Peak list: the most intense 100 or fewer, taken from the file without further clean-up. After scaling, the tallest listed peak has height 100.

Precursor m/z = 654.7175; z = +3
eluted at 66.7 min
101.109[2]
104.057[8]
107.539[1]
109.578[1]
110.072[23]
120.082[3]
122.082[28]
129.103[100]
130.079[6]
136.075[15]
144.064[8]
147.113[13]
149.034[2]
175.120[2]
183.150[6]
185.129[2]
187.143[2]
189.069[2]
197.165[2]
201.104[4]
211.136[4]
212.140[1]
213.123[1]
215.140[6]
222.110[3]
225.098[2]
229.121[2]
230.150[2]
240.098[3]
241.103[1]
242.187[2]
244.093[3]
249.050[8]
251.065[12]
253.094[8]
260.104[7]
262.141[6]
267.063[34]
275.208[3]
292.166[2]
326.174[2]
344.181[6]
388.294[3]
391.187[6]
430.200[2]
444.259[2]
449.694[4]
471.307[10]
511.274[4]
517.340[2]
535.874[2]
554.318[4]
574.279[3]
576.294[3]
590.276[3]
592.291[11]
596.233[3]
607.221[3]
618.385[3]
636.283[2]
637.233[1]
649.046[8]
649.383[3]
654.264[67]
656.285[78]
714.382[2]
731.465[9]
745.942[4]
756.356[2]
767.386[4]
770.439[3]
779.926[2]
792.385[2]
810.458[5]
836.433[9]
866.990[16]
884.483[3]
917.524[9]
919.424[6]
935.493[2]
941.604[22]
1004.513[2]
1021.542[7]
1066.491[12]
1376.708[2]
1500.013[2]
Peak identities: 147.113 -> y1, 275.208 -> y2, 388.294 -> y3, 517.340 -> y4, 618.385 -> y5, 731.465 -> y6, 941.604 -> y8, 471.307 -> y8^2+, 745.942 -> y13^2+, 810.458 -> y14^2+, 917.524 -> y16^2+, 230.150 -> b2, 770.439 -> b7, 884.483 -> b8, 1021.542 -> b9, 511.274 -> b9^2+, 129.103 -> y1-18, 213.123 -> b2-17, 1004.513 -> b9-17, 101.109 -> a1, 649.046 -> prec-17^3+, 344.181 -> internal-TLE, 554.318 -> internal-PILTE, 110.072 -> imm H, 649.383 -> prec-17^3+ isotope
First choice: KTLEINANHPILTELKK
Confidence in the match: 99%
PTMs: none
Calculated mass: 1961.1310 Da
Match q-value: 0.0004
Residues whose order the peaks leave open: I5-A7, P10-I11

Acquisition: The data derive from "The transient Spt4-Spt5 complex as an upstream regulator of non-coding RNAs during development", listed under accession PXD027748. The sample was obtained from Paramecium tetraurelia. Recorded for this sample: material: whole-cell extract; time: beginning of sexual cycle (meiosis); medium: WGP medium, then starved; extract: anti-FLAG immunoprecipitate. Protease for the digest: trypsin. The peptides were measured on Q Exactive.